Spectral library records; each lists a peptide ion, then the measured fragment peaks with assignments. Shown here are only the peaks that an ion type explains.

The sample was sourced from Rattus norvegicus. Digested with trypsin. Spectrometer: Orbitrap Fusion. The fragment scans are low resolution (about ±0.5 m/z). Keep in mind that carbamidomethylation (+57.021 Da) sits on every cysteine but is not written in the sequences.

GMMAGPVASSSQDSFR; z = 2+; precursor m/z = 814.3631
- 160.96 [28%] a2
- 175.14 [63%] y1
- 188.98 [33%] b2
- 319.99 [37%] b3
- 409.25 [36%] y3
- 420.12 [18%] a5
- 533.37 [17%] y10-H2O 2+
- 542.37 [19%] y10 2+
- 739.32 [30%] y6
- 826.36 [21%] y7
- 913.47 [50%] y8
- 984.46 [97%] y9
- 985.55 [27%] y9 iso1
- 1180.65 [100%] y11
- 1181.58 [50%] y11 iso1
- 1237.49 [71%] y12
- 1238.56 [16%] y12 iso1
- 1308.62 [36%] y13
How sure: 0.99